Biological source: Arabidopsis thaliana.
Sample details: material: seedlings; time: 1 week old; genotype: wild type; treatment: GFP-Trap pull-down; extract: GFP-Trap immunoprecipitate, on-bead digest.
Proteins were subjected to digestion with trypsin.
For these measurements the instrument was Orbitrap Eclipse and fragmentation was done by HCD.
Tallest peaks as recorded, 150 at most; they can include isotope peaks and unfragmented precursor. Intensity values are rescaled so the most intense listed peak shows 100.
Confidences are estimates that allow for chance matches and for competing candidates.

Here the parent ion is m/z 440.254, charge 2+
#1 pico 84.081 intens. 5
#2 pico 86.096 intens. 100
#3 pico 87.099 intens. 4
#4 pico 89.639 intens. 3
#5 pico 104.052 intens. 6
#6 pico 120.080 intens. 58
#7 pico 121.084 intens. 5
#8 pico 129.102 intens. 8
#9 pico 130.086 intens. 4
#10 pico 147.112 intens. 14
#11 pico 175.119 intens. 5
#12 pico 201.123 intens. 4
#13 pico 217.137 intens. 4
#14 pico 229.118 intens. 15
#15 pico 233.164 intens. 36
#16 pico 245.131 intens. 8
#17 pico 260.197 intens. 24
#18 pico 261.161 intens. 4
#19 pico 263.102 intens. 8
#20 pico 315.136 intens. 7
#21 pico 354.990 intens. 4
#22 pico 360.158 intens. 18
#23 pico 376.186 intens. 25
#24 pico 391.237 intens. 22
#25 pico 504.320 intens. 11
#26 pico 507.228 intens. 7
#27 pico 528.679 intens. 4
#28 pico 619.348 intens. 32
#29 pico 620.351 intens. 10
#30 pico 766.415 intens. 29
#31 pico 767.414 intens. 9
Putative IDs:
1. LFDIMLK | 99%
Chemical formula: C42H70N8O10S
Monoisotopic mass: 878.4936 Da
Cleavages seen: 6 of 6
Peak labels:
m/z 147.11: y(1)
m/z 260.20: y(2)
m/z 391.24: y(3)
m/z 504.32: y(4)
m/z 619.35: y(5)
m/z 766.42: y(6)
m/z 261.16: b(2)
m/z 376.19: b(3)
m/z 129.10: y(1)-H2O
m/z 130.09: y(1)-NH3
m/z 233.16: a(2)
m/z 201.12: internal-DI-CO
m/z 217.14: internal-IM-CO
m/z 229.12: internal-DI
m/z 245.13: internal-IM
m/z 263.10: internal-FD
m/z 360.16: internal-DIM
m/z 507.23: internal-FDIM
m/z 84.08: imm K-NH3
m/z 86.10: imm L/I
m/z 104.05: imm M
m/z 120.08: imm F
m/z 87.10: imm L/I isotope
m/z 121.08: imm F isotope
m/z 620.35: y(5) isotope
m/z 767.41: y(6) isotope